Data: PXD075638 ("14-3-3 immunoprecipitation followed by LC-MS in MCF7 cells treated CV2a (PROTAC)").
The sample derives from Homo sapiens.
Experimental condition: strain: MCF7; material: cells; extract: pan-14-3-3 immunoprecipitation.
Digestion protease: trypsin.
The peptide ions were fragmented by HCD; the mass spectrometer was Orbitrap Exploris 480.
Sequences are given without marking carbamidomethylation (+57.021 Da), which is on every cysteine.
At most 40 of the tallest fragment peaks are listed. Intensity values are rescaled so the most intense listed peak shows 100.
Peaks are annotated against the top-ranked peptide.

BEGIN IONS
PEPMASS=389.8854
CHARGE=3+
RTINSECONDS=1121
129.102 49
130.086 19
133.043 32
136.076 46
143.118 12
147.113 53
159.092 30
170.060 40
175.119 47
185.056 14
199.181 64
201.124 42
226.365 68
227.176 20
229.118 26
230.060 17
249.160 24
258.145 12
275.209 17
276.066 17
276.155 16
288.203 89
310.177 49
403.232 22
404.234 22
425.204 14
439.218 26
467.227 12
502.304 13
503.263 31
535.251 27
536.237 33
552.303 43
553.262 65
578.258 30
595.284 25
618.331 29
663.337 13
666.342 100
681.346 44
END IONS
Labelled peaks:
666.34,b5
288.20,y2
175.12,y1
136.08,Y immonium
502.30,y4
Sequence: ELYLFDVLR
Chance of being right: 0.50
Alternative assignments: EAIHSQLLEK (prob. 0.05)
Neutral mass: 1166.634 Da